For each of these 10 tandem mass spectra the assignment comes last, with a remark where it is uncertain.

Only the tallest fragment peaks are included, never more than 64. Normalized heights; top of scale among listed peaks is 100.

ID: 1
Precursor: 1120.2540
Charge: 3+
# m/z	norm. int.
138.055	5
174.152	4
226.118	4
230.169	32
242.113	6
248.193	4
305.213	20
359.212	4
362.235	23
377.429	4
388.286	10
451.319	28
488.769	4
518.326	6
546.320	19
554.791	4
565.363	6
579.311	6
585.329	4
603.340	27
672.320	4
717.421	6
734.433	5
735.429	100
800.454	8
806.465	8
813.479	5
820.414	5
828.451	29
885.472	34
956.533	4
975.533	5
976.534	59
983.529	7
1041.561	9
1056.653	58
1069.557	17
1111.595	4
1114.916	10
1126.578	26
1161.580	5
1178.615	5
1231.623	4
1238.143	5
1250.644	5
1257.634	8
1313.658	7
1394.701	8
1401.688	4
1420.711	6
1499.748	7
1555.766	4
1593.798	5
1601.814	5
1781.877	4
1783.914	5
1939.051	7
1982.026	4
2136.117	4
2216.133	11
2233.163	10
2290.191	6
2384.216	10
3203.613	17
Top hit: [TMTpro]-GPSGPQGPSGPP[Oxidation]GP[Oxidation]K[TMTpro]GNSGEP[Oxidation]GAP[Oxidation]GNK[TMTpro]
Match probability: 65%
Next best: [TMTpro]-GPSGPQGPSGP[Oxidation]P[Oxidation]GPK[TMTpro]GNSGEP[Oxidation]GAP[Oxidation]GNK[TMTpro] [10%]; something unlisted [25%]
Same sequence; the site is what is uncertain.
Peaks accounted for, taking the likeliest candidate: 226.12 (internal PQ) | 242.11 (internal PSG) | 305.21 (intact tag) | 362.24 (b1+) | 451.32 (y1+) | 488.77 (y7++) | 518.33 (a3+) | 546.32 (b3+) | 565.36 (y2+) | 585.33 (b4-H2O+) | 603.34 (b4+) | 717.42 (y4-H2O+) | 735.43 (y4+) | 800.45 (a6+) | 806.47 (y5+) | 813.48 (internal PP[Oxidation]GP[Oxidation]K[TMTpro]) | 828.45 (b6+) | 885.47 (b7+) | 976.53 (y7+) | 983.53 (y14++) | 1041.56 (a9+) | 1069.56 (b9+) | 1126.58 (b10+) | 1231.62 (y10-H2O+) | 1257.63 (y21-NH3++) | 1939.05 (b15+) | 2136.12 (y16+) | 2216.13 (y17-NH3+) | 2233.16 (y17+) | 2290.19 (y18+)

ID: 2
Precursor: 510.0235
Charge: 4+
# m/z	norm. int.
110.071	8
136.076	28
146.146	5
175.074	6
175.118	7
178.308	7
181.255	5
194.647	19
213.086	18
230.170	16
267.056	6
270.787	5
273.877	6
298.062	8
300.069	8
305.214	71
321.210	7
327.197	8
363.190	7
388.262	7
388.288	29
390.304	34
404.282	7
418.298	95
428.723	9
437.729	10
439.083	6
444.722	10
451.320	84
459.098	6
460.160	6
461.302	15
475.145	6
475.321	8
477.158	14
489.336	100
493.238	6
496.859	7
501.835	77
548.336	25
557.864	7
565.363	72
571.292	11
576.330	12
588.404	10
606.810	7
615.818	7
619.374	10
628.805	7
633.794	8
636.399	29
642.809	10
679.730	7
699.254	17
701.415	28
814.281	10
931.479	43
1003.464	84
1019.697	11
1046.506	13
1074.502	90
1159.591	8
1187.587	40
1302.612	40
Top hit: [TMTpro]-LAPDYDALDVANK[TMTpro] with an aluminium ion in place of three protons (+23.958 Da) (unlocalised)
Match probability: 90%
Next best: none
Peaks accounted for: 136.08 (imm Y) | 305.21 (intact tag) | 390.30 (a1+) | 418.30 (b1+) | 451.32 (y1+) | 489.34 (b2+) | 548.34 (y2-NH3+) | 565.36 (y2+) | 619.37 (y3-NH3+) | 636.40 (y3+) | 699.25 (internal PD[Cation:Al]YDAL) | 1003.46 (b6+) | 1046.51 (a7+) | 1074.50 (b7+) | 1159.59 (a8+) | 1187.59 (b8+) | 1302.61 (b9+)

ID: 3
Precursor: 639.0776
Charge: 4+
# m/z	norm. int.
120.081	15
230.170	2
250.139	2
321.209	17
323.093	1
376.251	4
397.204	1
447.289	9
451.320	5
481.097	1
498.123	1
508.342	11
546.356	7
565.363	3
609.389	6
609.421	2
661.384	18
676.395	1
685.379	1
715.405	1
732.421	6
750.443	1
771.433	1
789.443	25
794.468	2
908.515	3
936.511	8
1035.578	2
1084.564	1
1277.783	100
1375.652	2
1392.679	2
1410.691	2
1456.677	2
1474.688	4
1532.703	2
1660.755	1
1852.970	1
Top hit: [TMTpro]-AAVDAGFVPNDM[Oxidation]QVGQTGK[TMTpro] with an aluminium ion in place of three protons (+23.958 Da) (unlocalised)
Match probability: 65%
Next best: [TMTpro]-AAVDAGFVP[Oxidation]NDMQVGQTGK[TMTpro] and an aluminium ion in place of three protons (+23.958 Da), position not fixed by the fragments [20%]
Same sequence; the site is what is uncertain.
Peaks accounted for, taking the likeliest candidate: 120.08 (imm F) | 376.25 (b1+) | 447.29 (b2+) | 451.32 (y1+) | 498.12 (internal PND[Cation:Al]M[Oxidation]) | 508.34 (y2+) | 546.36 (b3+) | 609.39 (y3+) | 661.38 (b4+) | 732.42 (b5+) | 771.43 (b6-H2O+) | 789.44 (b6+) | 794.47 (y5+) | 908.52 (a7+) | 936.51 (b7+) | 1035.58 (b8+) | 1532.70 (b12+) | 1660.76 (b13+)

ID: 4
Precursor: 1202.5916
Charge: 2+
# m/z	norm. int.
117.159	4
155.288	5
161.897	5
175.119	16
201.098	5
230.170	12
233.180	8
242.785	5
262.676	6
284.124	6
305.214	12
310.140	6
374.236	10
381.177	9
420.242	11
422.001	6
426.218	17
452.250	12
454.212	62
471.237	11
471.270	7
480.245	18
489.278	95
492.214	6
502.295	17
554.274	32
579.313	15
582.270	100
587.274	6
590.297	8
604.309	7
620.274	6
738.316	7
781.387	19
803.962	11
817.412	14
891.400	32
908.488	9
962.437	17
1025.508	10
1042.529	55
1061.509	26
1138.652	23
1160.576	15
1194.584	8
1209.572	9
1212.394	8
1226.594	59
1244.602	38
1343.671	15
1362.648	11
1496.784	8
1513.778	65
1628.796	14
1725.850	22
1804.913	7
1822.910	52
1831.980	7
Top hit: [+304.2071]-C[+45.9877]QPPDAVVW[+15.9949]PQNVDQVSR
Match probability: 40%
Next best: something unlisted [60%]
Peaks accounted for: 175.12 (y1+) | 284.12 (internal PDA) | 305.21 (intact tag) | 310.14 (internal PPD) | 381.18 (internal PPDA) | 426.22 (a1+) | 454.21 (b1+) | 471.27 (y4-H2O+) | 480.25 (internal PPDAV) | 489.28 (y4+) | 554.27 (a2+) | 579.31 (internal PPDAVV) | 582.27 (b2+) | 587.27 (y5-NH3+) | 604.31 (y5+) | 817.41 (y7+) | 891.40 (b5+) | 962.44 (b6+) | 1025.51 (y9-NH3+) | 1042.53 (y9+) | 1061.51 (b7+) | 1160.58 (b8+) | 1226.59 (y10-H2O+) | 1244.60 (y10+) | 1343.67 (y11+) | 1362.65 (b9+) | 1513.78 (y13+) | 1628.80 (y14+) | 1725.85 (y15+) | 1804.91 (y16-H2O+) | 1822.91 (y16+)

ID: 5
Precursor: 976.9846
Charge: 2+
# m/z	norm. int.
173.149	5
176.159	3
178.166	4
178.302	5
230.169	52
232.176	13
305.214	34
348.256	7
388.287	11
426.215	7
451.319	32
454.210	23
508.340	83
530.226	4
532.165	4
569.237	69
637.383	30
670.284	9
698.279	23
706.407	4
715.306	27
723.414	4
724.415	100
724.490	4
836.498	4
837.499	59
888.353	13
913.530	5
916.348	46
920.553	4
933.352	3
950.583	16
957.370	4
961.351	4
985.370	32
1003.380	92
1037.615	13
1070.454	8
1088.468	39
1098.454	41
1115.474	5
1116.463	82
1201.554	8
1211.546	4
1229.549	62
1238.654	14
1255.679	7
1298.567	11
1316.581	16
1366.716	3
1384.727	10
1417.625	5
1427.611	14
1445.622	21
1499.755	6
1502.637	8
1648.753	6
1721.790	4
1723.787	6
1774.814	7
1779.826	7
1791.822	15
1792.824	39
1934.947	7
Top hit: [+304.2071]-C[+45.9877]DEW[+31.9898]SIISEGK[+304.2071]
Match probability: 40%
Next best: something unlisted [60%]
Peaks accounted for: 305.21 (intact tag) | 426.22 (a1+) | 451.32 (y1+) | 454.21 (b1+) | 508.34 (y2+) | 569.24 (b2+) | 637.38 (y3+) | 670.28 (a3+) | 698.28 (b3+) | 706.41 (y4-H2O+) | 724.42 (y4+) | 837.50 (y5+) | 888.35 (a4+) | 916.35 (b4+) | 950.58 (y6+) | 985.37 (b5-H2O+) | 1003.38 (b5+) | 1037.62 (y7+) | 1088.47 (a6+) | 1098.45 (b6-H2O+) | 1116.46 (b6+) | 1201.55 (a7+) | 1211.55 (b7-H2O+) | 1229.55 (b7+) | 1238.65 (y8-NH3+) | 1255.68 (y8+) | 1298.57 (b8-H2O+) | 1316.58 (b8+) | 1366.72 (y9-H2O+) | 1384.73 (y9+) | 1417.63 (a9+) | 1427.61 (b9-H2O+) | 1445.62 (b9+) | 1499.76 (y10+) | 1502.64 (b10+)

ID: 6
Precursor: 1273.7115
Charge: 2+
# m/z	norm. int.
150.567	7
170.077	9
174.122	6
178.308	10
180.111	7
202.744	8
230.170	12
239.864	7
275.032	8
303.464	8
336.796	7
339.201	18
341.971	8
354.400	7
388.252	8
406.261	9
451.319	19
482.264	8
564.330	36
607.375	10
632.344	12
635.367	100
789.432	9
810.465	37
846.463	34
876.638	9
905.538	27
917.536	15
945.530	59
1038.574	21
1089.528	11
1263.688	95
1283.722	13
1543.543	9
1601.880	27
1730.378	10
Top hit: [TMTpro]-TSAAPGGVPLQPQDLE[Dehydrated]FTK[TMTpro]
Match probability: 60%
Next best: [TMTpro]-TSAAPGGVPLQPQDLEFT[Dehydrated]K[TMTpro] [25%]; [TMTpro]-TSAAPGGVPLQPQD[Dehydrated]LEFTK[TMTpro] [5%]
Same sequence; the site is what is uncertain.
Peaks accounted for, taking the likeliest candidate: 339.20 (internal PLQ) | 406.26 (b1+) | 451.32 (y1+) | 564.33 (b3+) | 607.38 (a4+) | 635.37 (b4+) | 810.47 (y4+) | 846.46 (b7+) | 905.54 (y5-H2O+) | 917.54 (a8+) | 945.53 (b8+) | 1038.57 (y6+) | 1263.69 (y8+) | 1283.72 (b11+) | 1601.88 (y11+)

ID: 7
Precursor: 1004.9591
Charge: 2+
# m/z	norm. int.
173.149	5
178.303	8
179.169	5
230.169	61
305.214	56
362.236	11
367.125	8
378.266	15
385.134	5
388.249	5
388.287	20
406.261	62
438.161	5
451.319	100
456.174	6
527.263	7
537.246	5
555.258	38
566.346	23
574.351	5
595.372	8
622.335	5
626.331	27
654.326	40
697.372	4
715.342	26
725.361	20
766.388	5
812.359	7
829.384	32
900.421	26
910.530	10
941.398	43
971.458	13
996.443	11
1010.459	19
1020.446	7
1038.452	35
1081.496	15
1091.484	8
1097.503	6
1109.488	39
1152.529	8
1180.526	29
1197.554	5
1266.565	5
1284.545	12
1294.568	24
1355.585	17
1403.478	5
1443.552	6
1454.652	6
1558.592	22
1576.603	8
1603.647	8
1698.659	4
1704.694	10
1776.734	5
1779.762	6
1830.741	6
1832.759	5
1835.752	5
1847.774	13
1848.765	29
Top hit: [+304.2071]-TC[+45.9877]VAD[-18.0106]ESAANC[+45.9877]DK[+304.2071]
Match probability: 15%
Next best: [+304.2071]-TC[+45.9877]VADE[-18.0106]SAANC[+45.9877]DK[+304.2071] [15%]; [+304.2071]-TC[+45.9877]VADES[-18.0106]AANC[+45.9877]DK[+304.2071] [10%]; something unlisted [60%]
Same sequence; the site is what is uncertain.
Peaks accounted for, taking the likeliest candidate: 305.21 (intact tag) | 378.27 (a1+) | 385.13 (internal AD[-18.0106]ES) | 406.26 (b1+) | 451.32 (y1+) | 527.26 (a2+) | 537.25 (b2-H2O+) | 555.26 (b2+) | 566.35 (y2+) | 626.33 (a3+) | 654.33 (b3+) | 697.37 (a4+) | 715.34 (y3+) | 725.36 (b4+) | 812.36 (y4-NH3+) | 829.38 (y4+) | 900.42 (y5+) | 971.46 (y6+) | 996.44 (precursor-NH3++) | 1010.46 (a7+) | 1020.45 (b7-H2O+) | 1038.45 (b7+) | 1081.50 (a8+) | 1091.48 (b8-H2O+) | 1109.49 (b8+) | 1152.53 (a9+) | 1180.53 (b9+) | 1284.55 (y9+) | 1294.57 (b10+) | 1355.59 (y10+) | 1443.55 (b11+) | 1454.65 (y11+) | 1558.59 (b12+) | 1603.65 (y12+)

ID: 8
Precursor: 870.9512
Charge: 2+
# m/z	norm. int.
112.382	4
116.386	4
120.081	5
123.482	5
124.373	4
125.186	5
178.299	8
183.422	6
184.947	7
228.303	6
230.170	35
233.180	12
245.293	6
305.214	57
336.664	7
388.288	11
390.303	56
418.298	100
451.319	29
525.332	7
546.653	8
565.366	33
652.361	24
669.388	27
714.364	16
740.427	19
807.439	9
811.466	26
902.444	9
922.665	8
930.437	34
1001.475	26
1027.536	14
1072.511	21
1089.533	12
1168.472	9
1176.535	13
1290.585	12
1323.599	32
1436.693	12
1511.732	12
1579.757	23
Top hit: [+304.2071]-IFC[+45.9877]SEAAW[+31.9898]K[+304.2071]
Match probability: 40%
Next best: something unlisted [60%]
Peaks accounted for: 120.08 (imm F) | 305.21 (intact tag) | 390.30 (a1+) | 418.30 (b1+) | 451.32 (y1+) | 565.37 (b2+) | 652.36 (y2-NH3+) | 669.39 (y2+) | 714.36 (b3+) | 740.43 (y3+) | 811.47 (y4+) | 902.44 (a5+) | 930.44 (b5+) | 1001.48 (b6+) | 1027.54 (y6+) | 1072.51 (b7+) | 1176.54 (y7+) | 1290.59 (b8+) | 1323.60 (y8+)

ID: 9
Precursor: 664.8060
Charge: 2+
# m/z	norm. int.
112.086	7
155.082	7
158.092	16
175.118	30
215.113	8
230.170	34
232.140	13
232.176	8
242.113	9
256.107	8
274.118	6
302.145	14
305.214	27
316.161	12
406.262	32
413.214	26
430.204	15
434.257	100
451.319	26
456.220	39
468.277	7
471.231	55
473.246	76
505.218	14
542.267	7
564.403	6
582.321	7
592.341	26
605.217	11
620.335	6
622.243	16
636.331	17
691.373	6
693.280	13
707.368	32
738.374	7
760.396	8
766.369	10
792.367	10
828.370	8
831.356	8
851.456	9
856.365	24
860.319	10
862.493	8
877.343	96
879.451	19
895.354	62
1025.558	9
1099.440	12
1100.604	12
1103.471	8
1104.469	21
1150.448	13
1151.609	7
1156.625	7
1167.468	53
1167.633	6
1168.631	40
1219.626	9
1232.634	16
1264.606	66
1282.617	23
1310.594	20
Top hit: [+304.2071]-EW[+15.9949]AC[+45.9877]PGSGR
Match probability: 40%
Next best: something unlisted [60%]
Peaks accounted for: 112.09 (imm R-NH3) | 155.08 (internal PG) | 158.09 (y1-NH3+) | 175.12 (y1+) | 215.11 (y2-NH3+) | 232.14 (y2+) | 242.11 (internal PGS) | 274.12 (internal W[+15.9949]A) | 302.15 (y3-NH3+) | 305.21 (intact tag) | 406.26 (a1+) | 434.26 (b1+) | 456.22 (y5-NH3+) | 473.25 (y5+) | 605.22 (y6-NH3+) | 622.24 (y6+) | 636.33 (b2+) | 693.28 (y7+) | 707.37 (b3+) | 828.37 (a4+) | 856.37 (b4+) | 877.34 (y8-H2O+) | 895.35 (y8+)

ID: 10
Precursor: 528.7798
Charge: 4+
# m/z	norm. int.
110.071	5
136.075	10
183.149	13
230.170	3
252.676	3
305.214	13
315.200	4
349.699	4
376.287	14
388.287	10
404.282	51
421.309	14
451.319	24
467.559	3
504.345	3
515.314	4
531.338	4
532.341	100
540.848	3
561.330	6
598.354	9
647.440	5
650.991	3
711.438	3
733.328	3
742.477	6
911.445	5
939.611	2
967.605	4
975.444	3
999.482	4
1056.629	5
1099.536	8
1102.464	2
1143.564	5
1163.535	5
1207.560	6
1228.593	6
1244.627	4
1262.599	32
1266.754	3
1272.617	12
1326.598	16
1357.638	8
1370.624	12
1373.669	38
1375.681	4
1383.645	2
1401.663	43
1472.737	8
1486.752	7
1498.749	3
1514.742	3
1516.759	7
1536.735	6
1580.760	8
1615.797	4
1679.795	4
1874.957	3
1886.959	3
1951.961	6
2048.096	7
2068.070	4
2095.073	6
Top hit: [TMTpro]-VQPIYGGTNEIM[Oxidation]K[TMTpro] with a calcium ion in place of two protons (+37.947 Da); the site is not settled
Match probability: 90%
Next best: none
Peaks accounted for: 136.08 (imm Y) | 305.21 (intact tag) | 376.29 (a1+) | 404.28 (b1+) | 451.32 (y1+) | 504.35 (a2+) | 515.31 (b2-NH3+) | 532.34 (b2+) | 598.35 (y2+) | 647.44 (y3-CH4SO+) | 711.44 (y3+) | 742.48 (b4+) | 975.44 (y5-NH3+) | 1143.56 (y8-CH4SO+) | 1207.56 (y8+) | 1370.62 (y9+) | 1373.67 (a10+) | 1383.65 (b10-H2O+) | 1401.66 (b10+) | 1486.75 (a11+) | 1514.74 (b11+) | 1516.76 (y11-CH4SO+) | 1580.76 (y11+)

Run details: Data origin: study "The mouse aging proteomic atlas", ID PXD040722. Sample: Mus musculus. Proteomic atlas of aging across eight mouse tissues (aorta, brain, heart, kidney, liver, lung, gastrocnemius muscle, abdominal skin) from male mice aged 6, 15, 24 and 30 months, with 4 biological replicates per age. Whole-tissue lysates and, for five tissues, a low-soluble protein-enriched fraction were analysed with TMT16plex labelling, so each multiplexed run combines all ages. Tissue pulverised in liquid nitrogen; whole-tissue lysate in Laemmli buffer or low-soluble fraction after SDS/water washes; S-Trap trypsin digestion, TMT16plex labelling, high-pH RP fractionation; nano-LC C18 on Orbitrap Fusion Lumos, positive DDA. Proteins were cut into peptides with trypsin. The peptides were measured on Orbitrap Fusion Lumos.